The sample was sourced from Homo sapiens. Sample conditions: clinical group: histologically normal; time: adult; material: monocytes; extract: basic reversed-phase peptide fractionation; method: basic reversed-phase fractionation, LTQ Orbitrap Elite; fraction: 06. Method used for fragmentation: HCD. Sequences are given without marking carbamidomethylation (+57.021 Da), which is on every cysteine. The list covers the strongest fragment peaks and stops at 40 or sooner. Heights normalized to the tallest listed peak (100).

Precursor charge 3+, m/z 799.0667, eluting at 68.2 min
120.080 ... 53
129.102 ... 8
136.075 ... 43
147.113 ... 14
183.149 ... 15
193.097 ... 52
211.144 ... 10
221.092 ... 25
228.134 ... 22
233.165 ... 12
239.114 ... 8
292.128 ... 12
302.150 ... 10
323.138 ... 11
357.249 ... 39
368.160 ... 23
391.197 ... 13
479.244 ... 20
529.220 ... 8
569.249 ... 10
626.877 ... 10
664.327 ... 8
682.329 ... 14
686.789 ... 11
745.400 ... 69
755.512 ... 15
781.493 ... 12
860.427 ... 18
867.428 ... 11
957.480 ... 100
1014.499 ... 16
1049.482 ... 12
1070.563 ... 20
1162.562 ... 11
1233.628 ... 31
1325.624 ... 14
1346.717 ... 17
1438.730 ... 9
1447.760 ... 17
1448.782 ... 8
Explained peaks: 745.40 -> y(6), 860.43 -> y(7) +D, 957.48 -> y(8) +P, 479.24 -> y(8)(2+), 1070.56 -> y(9) +L, 1233.63 -> y(10) +Y, 1346.72 -> y(11) +I, 1447.76 -> y(12) +T, 221.09 -> b(2) +GY, 368.16 -> b(3) +F, 1049.48 -> b(9), 1162.56 -> b(10) +I, 1325.62 -> b(11) +Y, 193.10 -> a(2), 183.15 -> int LP-28, 211.14 -> int LP, 239.11 -> int HT, 529.22 -> int PDCR, 120.08 -> imm. F, 136.08 -> imm. Y
Call: GYFLSGWHTIYLPDCRPLTV
ID confidence: 90%
Modified residues: only the fixed ones | Chemical formula: C113H163N27O29S | Monoisotopic mass: 2394.1831 Da | Error: -2.0 ppm | Explained intensity: 68% | Bonds covered: 9 of 19 | Protein: Ficolin-1 (FCN1, O00602) | Precursor neutral mass: 2394.178 Da | Residues whose order the peaks leave open: G1-Y2, L4-H8, C15-V20